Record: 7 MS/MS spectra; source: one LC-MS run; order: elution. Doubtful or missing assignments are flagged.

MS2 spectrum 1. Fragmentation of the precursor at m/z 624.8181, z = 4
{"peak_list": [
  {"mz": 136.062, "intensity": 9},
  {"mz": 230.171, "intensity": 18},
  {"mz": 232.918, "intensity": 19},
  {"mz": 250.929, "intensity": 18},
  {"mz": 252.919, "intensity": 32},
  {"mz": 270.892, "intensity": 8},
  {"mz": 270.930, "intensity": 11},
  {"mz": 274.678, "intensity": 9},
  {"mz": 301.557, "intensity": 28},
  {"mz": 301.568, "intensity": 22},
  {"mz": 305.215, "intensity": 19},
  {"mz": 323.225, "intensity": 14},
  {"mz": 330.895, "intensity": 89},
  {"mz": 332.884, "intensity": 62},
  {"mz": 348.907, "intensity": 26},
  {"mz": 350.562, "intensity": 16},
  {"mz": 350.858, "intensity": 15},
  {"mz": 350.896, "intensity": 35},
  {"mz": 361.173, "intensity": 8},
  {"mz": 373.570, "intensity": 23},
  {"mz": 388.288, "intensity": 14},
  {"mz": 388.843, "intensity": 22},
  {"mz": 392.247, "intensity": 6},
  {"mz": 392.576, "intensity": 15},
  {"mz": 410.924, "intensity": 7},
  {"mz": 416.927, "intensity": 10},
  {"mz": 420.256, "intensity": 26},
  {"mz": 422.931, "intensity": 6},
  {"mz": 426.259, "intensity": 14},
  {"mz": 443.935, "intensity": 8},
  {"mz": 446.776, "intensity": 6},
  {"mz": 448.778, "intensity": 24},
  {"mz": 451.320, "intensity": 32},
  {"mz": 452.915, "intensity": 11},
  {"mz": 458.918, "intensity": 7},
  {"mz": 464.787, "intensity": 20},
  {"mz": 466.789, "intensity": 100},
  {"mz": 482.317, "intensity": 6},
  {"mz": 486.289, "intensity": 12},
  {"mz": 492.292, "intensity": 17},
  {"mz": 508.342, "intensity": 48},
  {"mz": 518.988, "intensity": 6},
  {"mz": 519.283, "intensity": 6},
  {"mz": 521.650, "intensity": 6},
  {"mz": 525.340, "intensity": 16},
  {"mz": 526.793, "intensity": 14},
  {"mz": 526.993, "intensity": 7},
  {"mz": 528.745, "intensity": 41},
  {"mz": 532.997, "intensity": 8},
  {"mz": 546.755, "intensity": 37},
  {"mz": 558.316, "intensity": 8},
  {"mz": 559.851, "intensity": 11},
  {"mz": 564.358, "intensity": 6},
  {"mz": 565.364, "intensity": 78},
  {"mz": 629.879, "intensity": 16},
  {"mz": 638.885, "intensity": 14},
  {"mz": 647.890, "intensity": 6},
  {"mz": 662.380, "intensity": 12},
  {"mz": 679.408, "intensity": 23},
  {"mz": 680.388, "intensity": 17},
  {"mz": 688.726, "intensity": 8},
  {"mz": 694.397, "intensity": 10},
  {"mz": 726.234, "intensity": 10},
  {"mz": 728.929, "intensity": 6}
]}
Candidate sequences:
#1 (tmtpro)-SRK(tmtpro)S(ph)SGTPT(ph)M(ox)NGGK(tmtpro), probability 35%
#2 (tmtpro)-SRK(tmtpro)S(ph)SGT(ph)PTM(ox)NGGK(tmtpro), probability 30%
#3 (tmtpro)-SRK(tmtpro)SSGT(ph)PT(ph)M(ox)NGGK(tmtpro), probability 15%
#4 (tmtpro)-SRK(tmtpro)S(ph)S(ph)GTPTM(ox)NGGK(tmtpro), probability 5%
Interpreted peaks under the best match: 451.320 [y1 +K(tmtpro)], 508.342 [y2 +G], 565.364 [y3 +G], 679.408 [y4 +N], 392.247 [b1 +(tmtpro)-S], 274.678 [b2²⁺ +R], 662.380 [y4-NH3], 482.317 [b3-NH3²⁺], 525.340 [b4-H3PO4²⁺], 647.890 [b7-H3PO4²⁺], 305.215 [tag ion]

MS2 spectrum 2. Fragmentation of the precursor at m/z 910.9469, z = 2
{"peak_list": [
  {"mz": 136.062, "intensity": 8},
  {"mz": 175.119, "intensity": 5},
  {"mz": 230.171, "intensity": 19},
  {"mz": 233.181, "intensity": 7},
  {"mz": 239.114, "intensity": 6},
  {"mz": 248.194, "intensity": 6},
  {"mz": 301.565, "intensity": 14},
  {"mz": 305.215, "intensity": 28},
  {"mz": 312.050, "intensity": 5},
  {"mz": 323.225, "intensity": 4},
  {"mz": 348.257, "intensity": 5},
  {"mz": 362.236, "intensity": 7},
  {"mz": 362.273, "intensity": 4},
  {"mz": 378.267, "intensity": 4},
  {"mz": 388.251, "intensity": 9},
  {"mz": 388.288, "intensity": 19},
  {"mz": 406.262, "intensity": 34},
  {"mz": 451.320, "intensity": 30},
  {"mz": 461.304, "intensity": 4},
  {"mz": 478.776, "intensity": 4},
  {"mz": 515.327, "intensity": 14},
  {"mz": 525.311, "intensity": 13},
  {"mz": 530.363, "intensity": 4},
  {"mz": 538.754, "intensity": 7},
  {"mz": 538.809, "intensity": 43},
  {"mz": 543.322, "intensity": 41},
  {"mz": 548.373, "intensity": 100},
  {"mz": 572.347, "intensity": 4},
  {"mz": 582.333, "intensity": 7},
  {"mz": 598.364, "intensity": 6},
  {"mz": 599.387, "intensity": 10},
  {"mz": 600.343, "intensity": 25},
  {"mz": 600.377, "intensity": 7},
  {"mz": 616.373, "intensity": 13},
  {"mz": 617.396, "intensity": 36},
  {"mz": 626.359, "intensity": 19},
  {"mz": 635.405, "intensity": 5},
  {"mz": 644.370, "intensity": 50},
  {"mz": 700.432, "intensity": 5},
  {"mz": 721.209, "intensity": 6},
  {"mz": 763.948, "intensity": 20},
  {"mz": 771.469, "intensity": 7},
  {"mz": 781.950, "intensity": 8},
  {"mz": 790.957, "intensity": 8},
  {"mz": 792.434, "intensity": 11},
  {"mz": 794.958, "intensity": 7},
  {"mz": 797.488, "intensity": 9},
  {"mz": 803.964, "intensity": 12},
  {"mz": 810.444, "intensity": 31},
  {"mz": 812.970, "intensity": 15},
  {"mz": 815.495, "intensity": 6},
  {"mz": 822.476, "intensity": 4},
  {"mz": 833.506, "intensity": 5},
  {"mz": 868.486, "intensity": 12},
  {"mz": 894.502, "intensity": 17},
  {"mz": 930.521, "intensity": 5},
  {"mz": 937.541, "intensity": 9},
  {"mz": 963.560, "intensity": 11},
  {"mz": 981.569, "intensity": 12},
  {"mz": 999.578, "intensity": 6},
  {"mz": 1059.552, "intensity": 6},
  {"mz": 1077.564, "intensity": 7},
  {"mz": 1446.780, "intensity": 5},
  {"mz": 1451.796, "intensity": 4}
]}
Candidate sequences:
#1 (tmtpro)-THTPS(ph)PTS(ph)PK(tmtpro), probability 45%
#2 (tmtpro)-THTPS(ph)PT(ph)SPK(tmtpro), probability 25%
#3 (tmtpro)-THT(ph)PSPTS(ph)PK(tmtpro), probability 10%
#4 (tmtpro)-THT(ph)PSPT(ph)SPK(tmtpro), probability 5%
Interpreted peaks under the best match: 451.320 [y1 +K(tmtpro)], 548.373 [y2 +P], 406.262 [b1 +(tmtpro)-T], 543.322 [b2 +H], 644.370 [b3 +T], 530.363 [y2-H2O], 617.396 [y3-H3PO4], 815.495 [y5-H3PO4], 525.311 [b2-H2O], 626.359 [b3-H2O], 810.444 [b5-H3PO4], 378.267 [a1], 515.327 [a2], 616.373 [a3], 239.114 [int. HT], 305.215 [tag ion]

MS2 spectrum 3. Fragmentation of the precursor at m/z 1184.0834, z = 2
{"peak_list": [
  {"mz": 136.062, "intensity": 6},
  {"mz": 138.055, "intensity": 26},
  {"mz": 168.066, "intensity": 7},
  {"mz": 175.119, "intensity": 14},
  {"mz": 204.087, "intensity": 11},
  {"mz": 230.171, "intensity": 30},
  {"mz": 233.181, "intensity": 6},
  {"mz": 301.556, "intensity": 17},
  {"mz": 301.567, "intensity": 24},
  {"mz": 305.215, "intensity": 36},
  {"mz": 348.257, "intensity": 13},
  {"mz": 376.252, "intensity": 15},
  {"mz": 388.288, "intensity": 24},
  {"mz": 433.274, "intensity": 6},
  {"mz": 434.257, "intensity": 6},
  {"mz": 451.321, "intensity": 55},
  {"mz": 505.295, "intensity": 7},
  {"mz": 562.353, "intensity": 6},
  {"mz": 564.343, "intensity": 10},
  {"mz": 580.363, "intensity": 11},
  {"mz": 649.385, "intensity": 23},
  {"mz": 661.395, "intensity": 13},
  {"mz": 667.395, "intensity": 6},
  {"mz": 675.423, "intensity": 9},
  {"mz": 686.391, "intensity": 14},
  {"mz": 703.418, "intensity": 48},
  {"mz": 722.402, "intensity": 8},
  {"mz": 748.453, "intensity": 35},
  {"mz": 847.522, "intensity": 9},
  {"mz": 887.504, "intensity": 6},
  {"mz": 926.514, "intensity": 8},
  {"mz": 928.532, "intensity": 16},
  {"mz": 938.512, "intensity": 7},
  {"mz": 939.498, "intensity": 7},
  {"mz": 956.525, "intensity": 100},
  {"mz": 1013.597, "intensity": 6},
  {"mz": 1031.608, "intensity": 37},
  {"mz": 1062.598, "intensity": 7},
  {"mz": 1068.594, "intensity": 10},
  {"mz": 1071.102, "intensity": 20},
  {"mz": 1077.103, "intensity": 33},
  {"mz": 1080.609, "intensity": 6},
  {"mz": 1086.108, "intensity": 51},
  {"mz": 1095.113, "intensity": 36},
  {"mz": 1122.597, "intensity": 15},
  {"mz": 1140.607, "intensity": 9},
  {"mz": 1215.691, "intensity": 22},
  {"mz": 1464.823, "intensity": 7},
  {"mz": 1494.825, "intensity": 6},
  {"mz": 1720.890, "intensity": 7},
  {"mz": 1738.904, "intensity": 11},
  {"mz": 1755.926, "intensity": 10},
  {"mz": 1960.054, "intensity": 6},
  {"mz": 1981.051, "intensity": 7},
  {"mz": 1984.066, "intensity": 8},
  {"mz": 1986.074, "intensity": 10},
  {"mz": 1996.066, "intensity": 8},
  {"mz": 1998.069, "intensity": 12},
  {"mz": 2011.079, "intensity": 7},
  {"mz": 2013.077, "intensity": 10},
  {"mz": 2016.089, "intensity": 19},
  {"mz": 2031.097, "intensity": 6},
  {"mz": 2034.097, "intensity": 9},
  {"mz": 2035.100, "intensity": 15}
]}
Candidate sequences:
#1 (tmtpro)-AGGGRPSS(ph)PSPSVVS(ph)EK(tmtpro), probability 95%
Interpreted peaks: 451.321 [y1 +K(tmtpro)], 580.363 [y2 +E], 376.252 [b1 +(tmtpro)-A], 433.274 [b2 +G], 703.418 [b5 +GGR], 887.504 [b7 +PS], 562.353 [y2-H2O], 649.385 [y3-H3PO4], 748.453 [y4-H3PO4], 847.522 [y5-H3PO4], 1031.608 [y7-H3PO4], 1215.691 [y9-H3PO4], 686.391 [b5-NH3], 956.525 [b8-H3PO4], 1140.607 [b10-H3PO4], 348.257 [a1], 675.423 [a5], 305.215 [tag ion]

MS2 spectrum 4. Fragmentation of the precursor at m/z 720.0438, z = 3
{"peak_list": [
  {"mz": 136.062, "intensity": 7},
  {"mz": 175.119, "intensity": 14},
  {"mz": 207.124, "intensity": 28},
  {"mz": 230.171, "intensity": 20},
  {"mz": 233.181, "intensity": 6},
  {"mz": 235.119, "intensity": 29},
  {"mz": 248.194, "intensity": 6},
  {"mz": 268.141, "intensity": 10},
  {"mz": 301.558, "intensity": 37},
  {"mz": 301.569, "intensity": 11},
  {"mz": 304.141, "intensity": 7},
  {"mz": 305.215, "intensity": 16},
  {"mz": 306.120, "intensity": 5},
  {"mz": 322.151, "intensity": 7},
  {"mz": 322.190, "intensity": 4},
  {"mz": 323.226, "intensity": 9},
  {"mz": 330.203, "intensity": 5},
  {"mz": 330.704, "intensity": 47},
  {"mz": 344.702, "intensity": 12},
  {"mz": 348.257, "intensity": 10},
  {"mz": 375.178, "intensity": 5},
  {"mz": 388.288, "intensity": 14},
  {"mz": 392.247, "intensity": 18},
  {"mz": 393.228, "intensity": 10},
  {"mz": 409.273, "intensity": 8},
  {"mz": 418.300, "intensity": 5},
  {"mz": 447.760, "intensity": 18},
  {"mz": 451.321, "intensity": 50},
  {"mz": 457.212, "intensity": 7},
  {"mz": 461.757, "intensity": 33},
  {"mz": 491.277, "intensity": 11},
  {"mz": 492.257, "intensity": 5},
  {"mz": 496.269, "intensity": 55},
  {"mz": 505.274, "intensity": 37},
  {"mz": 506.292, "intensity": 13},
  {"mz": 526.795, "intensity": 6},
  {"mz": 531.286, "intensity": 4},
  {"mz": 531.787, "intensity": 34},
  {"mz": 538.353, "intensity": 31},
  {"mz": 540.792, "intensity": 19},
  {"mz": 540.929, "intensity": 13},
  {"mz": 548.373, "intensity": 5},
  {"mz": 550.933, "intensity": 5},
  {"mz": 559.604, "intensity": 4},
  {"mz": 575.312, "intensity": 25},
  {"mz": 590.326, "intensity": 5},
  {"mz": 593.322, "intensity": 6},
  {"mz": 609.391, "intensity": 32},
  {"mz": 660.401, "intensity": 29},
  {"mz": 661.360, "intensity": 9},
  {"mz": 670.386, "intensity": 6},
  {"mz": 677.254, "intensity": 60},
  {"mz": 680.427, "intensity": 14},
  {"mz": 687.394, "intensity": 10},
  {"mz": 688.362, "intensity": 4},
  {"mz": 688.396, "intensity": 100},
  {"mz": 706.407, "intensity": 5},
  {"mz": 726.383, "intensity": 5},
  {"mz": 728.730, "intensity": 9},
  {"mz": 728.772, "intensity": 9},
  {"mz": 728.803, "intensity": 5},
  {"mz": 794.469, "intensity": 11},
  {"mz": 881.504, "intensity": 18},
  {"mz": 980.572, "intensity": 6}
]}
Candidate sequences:
#1 (tmtpro)-SNS(ph)LPHSAVSNAASK(tmtpro), probability 85%
#2 (tmtpro)-SNSLPHS(ph)AVSNAASK(tmtpro), probability 15%
Interpreted peaks under the best match: 451.321 [y1 +K(tmtpro)], 538.353 [y2 +S], 609.391 [y3 +A], 680.427 [y4 +A], 794.469 [y5 +N], 881.504 [y6 +S], 980.572 [y7 +V], 392.247 [b1 +(tmtpro)-S], 506.292 [b2 +N], 575.312 [b3-H3PO4], 688.396 [b4-H3PO4], 461.757 [b6-H3PO4²⁺], 505.274 [b7-H3PO4²⁺], 540.792 [b8-H3PO4²⁺], 590.326 [b9-H3PO4²⁺], 726.383 [b12-H3PO4²⁺], 304.141 [int. PHS-H2O], 322.151 [int. PHS], 492.257 [int. PHSAV], 305.215 [tag ion]

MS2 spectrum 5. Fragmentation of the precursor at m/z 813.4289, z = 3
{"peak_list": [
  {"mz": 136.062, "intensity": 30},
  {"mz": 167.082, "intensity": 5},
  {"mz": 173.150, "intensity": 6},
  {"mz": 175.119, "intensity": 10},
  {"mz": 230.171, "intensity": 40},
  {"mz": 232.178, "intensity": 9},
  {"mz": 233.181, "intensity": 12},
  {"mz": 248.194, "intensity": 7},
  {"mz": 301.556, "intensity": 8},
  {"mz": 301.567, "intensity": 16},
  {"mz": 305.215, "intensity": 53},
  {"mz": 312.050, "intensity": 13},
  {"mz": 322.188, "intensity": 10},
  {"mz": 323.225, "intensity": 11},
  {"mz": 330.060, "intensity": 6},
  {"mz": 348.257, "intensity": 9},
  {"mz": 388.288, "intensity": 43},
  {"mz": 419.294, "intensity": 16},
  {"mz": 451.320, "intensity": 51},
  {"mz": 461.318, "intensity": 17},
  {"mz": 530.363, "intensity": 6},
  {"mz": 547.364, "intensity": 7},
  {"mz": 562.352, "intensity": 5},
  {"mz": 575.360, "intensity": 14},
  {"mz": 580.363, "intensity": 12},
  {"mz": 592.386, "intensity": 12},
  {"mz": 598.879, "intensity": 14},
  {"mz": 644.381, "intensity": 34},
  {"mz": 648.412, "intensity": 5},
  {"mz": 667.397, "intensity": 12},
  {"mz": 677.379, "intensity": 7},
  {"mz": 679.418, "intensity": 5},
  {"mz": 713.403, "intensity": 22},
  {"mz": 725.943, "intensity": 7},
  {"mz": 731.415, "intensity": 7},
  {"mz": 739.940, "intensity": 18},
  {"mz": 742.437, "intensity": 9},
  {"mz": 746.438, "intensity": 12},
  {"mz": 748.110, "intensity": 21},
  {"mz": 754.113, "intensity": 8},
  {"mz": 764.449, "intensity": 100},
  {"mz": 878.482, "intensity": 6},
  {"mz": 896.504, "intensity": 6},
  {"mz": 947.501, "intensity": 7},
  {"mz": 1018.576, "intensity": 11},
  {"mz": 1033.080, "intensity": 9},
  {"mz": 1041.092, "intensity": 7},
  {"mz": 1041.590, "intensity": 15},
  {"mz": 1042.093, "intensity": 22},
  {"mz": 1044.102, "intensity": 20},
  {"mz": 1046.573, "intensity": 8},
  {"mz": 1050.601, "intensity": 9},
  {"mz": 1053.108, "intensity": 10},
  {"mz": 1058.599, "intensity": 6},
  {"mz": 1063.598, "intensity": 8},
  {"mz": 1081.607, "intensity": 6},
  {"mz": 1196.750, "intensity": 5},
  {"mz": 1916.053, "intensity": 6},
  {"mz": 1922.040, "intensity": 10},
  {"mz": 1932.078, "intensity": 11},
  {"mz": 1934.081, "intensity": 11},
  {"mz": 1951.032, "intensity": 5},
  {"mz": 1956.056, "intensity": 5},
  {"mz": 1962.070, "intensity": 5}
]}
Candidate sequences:
#1 (tmtpro)-RNS(ph)SFS(ph)VK(tmtpro)PSEK(tmtpro), probability 65%
#2 (tmtpro)-RNSS(ph)FS(ph)VK(tmtpro)PSEK(tmtpro), probability 35%
Interpreted peaks under the best match: 451.320 [y1 +K(tmtpro)], 580.363 [y2 +E], 667.397 [y3 +S], 764.449 [y4 +P], 1196.750 [y5 +K(tmtpro)], 598.879 [y5²⁺], 648.412 [y6²⁺ +V], 461.318 [b1 +(tmtpro)-R], 575.360 [b2 +N], 562.352 [y2-H2O], 746.438 [y4-H2O], 644.381 [b3-H3PO4], 731.415 [b4-H3PO4], 878.482 [b5-H3PO4], 547.364 [a2], 305.215 [tag ion]

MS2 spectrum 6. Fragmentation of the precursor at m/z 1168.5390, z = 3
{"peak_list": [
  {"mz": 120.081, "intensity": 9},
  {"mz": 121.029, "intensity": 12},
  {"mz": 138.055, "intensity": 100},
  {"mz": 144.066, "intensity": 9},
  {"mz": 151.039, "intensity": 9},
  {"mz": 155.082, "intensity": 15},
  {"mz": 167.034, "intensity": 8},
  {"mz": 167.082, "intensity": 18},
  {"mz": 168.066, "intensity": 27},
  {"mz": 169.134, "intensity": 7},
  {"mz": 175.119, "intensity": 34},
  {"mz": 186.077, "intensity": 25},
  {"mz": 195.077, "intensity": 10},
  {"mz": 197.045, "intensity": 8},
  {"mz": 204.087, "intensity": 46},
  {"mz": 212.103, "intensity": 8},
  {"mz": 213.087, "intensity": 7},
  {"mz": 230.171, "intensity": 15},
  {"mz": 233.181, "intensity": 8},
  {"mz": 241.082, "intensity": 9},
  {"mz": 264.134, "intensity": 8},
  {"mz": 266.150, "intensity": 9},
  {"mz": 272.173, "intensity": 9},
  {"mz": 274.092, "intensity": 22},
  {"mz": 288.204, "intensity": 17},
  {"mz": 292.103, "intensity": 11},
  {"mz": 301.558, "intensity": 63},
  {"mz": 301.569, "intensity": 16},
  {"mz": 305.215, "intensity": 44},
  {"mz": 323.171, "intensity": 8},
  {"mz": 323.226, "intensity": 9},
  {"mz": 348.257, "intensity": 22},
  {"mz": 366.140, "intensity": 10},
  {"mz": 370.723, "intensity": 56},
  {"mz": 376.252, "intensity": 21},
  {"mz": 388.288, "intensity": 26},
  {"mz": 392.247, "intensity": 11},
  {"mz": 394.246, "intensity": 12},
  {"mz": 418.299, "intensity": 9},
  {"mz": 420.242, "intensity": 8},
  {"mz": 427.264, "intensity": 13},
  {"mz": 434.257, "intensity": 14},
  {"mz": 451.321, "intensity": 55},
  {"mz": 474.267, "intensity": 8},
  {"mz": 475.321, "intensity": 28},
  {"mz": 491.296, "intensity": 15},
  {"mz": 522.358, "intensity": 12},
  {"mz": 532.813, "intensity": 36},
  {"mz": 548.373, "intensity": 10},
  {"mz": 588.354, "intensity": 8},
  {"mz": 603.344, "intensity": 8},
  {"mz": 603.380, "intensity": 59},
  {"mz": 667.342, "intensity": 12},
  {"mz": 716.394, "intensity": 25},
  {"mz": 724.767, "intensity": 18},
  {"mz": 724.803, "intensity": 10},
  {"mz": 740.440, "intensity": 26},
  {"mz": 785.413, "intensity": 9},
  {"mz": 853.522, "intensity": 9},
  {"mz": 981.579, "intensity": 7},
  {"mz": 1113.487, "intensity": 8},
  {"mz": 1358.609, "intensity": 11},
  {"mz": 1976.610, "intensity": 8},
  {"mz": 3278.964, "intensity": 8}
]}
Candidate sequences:
#1 (tmtpro)-AVQHLQT(ph)ISNLSENQAS(ph)EEEDELGELR, probability 70%
#2 (tmtpro)-AVQHLQT(ph)ISNLS(ph)ENQASEEEDELGELR, probability 10%
#3 (tmtpro)-AVQHLQT(ph)IS(ph)NLSENQASEEEDELGELR, probability 5%
Interpreted peaks under the best match: 175.119 [y1 +R], 288.204 [y2 +L], 474.267 [y4 +GE], 716.394 [y6 +EL], 376.252 [b1 +(tmtpro)-A], 475.321 [b2 +V], 603.380 [b3 +Q], 740.440 [b4 +H], 370.723 [b4²⁺], 853.522 [b5 +L], 427.264 [b5²⁺], 981.579 [b6 +Q], 491.296 [b6²⁺], 1358.609 [y12-H3PO4], 532.813 [b7-H3PO4²⁺], 348.257 [a1], 305.215 [tag ion]

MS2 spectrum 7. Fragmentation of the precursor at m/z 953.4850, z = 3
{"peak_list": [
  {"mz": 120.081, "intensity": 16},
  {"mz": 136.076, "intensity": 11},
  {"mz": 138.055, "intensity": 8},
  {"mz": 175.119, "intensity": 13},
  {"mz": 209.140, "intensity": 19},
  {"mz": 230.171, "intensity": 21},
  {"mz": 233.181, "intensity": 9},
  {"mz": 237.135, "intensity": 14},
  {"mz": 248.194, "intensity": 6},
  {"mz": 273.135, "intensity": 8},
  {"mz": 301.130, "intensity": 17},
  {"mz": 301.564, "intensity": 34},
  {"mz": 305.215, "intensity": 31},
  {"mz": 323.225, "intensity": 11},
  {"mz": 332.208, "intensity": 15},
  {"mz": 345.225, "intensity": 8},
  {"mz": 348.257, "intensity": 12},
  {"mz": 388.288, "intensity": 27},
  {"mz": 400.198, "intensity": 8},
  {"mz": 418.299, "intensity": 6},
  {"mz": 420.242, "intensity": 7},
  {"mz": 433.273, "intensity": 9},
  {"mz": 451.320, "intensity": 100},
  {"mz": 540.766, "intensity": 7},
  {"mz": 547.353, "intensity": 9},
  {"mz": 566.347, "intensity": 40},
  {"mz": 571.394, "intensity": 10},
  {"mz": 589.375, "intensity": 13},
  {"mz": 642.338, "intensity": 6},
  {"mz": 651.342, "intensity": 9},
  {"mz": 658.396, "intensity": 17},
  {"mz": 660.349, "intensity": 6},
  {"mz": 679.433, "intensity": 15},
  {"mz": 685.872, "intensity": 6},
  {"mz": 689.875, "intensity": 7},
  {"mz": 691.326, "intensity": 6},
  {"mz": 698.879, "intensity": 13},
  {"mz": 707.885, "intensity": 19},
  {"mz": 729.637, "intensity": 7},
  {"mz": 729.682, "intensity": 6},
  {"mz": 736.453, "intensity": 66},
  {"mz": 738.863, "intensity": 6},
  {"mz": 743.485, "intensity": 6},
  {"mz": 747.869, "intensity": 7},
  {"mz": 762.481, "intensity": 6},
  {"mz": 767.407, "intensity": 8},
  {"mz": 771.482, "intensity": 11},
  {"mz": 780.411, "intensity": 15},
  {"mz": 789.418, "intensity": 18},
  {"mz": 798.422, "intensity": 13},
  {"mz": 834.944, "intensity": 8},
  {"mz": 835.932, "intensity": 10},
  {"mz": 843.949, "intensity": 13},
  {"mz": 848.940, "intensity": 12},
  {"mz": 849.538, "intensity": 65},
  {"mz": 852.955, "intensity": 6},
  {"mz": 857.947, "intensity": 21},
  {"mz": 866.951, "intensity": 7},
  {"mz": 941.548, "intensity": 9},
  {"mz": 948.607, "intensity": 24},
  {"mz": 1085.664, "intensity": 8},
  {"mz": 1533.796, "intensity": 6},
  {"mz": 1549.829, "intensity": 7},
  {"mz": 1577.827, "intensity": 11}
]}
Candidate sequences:
#1 (tmtpro)-QRS(ph)LSTSGESLY(ph)HVLGLDK(tmtpro), probability 40%
#2 (tmtpro)-QRSLS(ph)TSGESLY(ph)HVLGLDK(tmtpro), probability 10%
#3 (tmtpro)-QRSLSTSGES(ph)LY(ph)HVLGLDK(tmtpro), probability 10%
#4 (tmtpro)-QRS(ph)LS(ph)TSGESLYHVLGLDK(tmtpro), probability 5%
Interpreted peaks under the best match: 451.320 [y1 +K(tmtpro)], 566.347 [y2 +D], 679.433 [y3 +L], 736.453 [y4 +G], 849.538 [y5 +L], 948.607 [y6 +V], 1085.664 [y7 +H], 857.947 [y12²⁺], 433.273 [b1 +(tmtpro)-Q], 589.375 [b2 +R], 848.940 [y12-H2O²⁺], 658.396 [b3-H3PO4], 771.482 [b4-H3PO4], 660.349 [b10-H3PO4²⁺], 209.140 [int. HV-CO], 237.135 [int. HV], 136.076 [Imm-Y], 305.215 [tag ion]

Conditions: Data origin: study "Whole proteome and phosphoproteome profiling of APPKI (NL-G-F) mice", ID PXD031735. Derived from Mus musculus. Experimental condition: material: brain. Digestion enzyme: trypsin. MS2 spectra: HCD, acquired on Q Exactive HF.